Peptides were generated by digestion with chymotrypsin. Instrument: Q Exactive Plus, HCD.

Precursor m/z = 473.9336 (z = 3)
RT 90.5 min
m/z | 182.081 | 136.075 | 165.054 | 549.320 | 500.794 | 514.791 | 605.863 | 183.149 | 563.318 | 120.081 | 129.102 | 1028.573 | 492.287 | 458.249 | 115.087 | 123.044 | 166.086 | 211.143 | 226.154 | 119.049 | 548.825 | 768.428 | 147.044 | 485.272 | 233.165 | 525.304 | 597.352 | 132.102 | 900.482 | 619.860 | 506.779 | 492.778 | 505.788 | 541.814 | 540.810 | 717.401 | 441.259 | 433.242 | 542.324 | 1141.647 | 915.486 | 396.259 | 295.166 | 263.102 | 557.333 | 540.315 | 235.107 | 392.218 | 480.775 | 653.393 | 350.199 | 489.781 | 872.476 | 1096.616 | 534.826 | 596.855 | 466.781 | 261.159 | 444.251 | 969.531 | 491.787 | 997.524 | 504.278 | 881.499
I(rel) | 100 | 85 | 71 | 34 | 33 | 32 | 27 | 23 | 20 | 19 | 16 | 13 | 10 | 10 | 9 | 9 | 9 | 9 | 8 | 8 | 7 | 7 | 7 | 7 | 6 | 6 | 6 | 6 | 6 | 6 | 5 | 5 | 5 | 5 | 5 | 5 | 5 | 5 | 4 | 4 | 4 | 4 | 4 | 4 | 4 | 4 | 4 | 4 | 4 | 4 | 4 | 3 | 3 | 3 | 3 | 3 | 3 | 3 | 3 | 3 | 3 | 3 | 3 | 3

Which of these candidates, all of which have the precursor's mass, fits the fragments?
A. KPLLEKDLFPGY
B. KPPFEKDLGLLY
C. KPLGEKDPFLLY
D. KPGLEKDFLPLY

Answer D: KPGLEKDFLPLY.

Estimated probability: 99%
Peaks accounted for:
- 182.081: y1+
- 295.166: y2+
- 392.218: y3+
- 226.154: b2+
- 396.259: b4+
- 525.304: b5+
- 653.393: b6+
- 768.428: b7+
- 915.486: b8+
- 458.249: b8++
- 1028.573: b9+
- 514.791: b9++
- 563.318: b10++
- 619.860: b11++
- 505.788: b9-H2O++
- 183.149: int LP-CO
- 211.143: int LP
- 233.165: int FL-CO
- 235.107: int DF-CO
- 261.159: int FL
- 263.102: int DF
- 504.278: int KDFL
- 120.081: Imm-F
- 136.075: Imm-Y